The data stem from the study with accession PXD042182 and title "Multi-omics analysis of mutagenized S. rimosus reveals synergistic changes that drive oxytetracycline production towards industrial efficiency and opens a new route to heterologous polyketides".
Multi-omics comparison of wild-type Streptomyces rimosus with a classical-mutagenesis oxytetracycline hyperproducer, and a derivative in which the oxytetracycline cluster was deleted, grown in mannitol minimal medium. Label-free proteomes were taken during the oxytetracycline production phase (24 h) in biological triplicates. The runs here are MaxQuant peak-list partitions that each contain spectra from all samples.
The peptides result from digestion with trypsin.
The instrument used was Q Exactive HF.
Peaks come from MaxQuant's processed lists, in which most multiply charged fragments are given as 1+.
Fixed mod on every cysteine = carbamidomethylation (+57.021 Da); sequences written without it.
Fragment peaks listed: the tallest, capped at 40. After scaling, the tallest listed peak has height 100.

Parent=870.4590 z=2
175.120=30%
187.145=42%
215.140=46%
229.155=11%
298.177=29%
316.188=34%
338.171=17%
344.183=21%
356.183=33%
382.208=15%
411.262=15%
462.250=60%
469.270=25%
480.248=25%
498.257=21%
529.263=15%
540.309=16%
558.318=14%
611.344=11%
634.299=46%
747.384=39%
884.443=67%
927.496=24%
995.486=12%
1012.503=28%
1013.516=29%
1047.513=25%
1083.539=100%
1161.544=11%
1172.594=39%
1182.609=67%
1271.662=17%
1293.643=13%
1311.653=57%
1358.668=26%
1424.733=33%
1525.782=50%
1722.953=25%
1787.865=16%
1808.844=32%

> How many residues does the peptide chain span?
16 residues in total.

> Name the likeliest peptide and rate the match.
{"TLTLEVAQHLGDGMVR": "confident"}

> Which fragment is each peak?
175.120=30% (y1)
187.145=42% (a2)
215.140=46% (b2)
229.155=11% (unassigned)
298.177=29% (b3-H2O)
316.188=34% (b3)
338.171=17% (unassigned)
344.183=21% (int TLE)
356.183=33% (unassigned)
382.208=15% (unassigned)
411.262=15% (b4-H2O)
462.250=60% (y4)
469.270=25% (unassigned)
480.248=25% (unassigned)
498.257=21% (unassigned)
529.263=15% (unassigned)
540.309=16% (b5-H2O)
558.318=14% (b5)
611.344=11% (unassigned)
634.299=46% (y6)
747.384=39% (y7)
884.443=67% (y8)
927.496=24% (unassigned)
995.486=12% (unassigned)
1012.503=28% (y9)
1013.516=29% (unassigned)
1047.513=25% (unassigned)
1083.539=100% (y10)
1161.544=11% (unassigned)
1172.594=39% (unassigned)
1182.609=67% (y11)
1271.662=17% (unassigned)
1293.643=13% (y12-H2O)
1311.653=57% (y12)
1358.668=26% (unassigned)
1424.733=33% (y13)
1525.782=50% (y14)
1722.953=25% (unassigned)
1787.865=16% (unassigned)
1808.844=32% (unassigned)

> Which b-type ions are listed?
b2, b3 and b5.

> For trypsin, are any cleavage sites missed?
None.

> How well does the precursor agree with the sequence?
The calculated m/z is 870.4591, so the error is -0.1 ppm.

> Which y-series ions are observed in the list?
y1, y4, y6, y7, y8, y9, y10, y11, y12, y13 and y14.